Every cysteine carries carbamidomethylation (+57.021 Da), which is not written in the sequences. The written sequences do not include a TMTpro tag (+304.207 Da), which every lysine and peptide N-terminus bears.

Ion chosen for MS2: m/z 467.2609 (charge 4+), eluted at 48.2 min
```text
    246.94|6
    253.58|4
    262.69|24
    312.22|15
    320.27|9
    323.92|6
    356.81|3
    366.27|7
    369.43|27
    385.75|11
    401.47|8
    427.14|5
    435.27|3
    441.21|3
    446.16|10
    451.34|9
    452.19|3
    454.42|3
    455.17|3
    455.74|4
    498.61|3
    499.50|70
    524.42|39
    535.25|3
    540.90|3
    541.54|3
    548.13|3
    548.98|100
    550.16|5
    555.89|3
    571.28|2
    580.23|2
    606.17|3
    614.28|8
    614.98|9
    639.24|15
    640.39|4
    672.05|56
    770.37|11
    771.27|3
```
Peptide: KPYVMDPDHR
Chance of being right: 0.99
Lower-ranked matches: none in contention
PTMs: only the fixed ones
Molecular formula: C71[13C]14H134N18[15N]4O22S
Precursor error: +1.6 ppm
Intensity explained: 79%
Bonds covered: 7 of 9
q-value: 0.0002
Source protein: AP-3 complex subunit beta-2 (Ap3b2, Q9JME5)
Protein positions: 294-303
Organism: Mus musculus
Precursor neutral mass: 1865.014 Da
Fragment ions:
548.98 → b4²⁺
499.50 → b3²⁺
672.05 → b6²⁺
524.42 → y4
369.43 → b1²⁺
262.69 → y4²⁺
639.24 → y5
312.22 → y2
385.75 → y6²⁺
770.37 → y6
320.27 → y5²⁺
614.28 → b5²⁺
427.14 → y3
640.39 → y5 M+1
771.27 → y6 M+1
435.27 → y7²⁺

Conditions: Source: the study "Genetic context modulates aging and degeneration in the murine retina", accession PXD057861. This one is from Mus musculus. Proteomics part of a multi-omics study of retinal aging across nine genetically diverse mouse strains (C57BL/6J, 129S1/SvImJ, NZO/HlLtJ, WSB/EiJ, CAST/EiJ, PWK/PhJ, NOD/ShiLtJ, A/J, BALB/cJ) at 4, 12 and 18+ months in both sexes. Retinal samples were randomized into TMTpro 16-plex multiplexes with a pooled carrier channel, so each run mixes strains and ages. Conditions of this sample: material: retina; mixed conditions: nine mouse strains at 4, 12 and 18 months, both sexes, plus pooled carrier channel. Protein cleavage by trypsin. Instrument used: Orbitrap Eclipse. Fragmentation used: CID. Expect fragment mass errors of up to 0.5 m/z.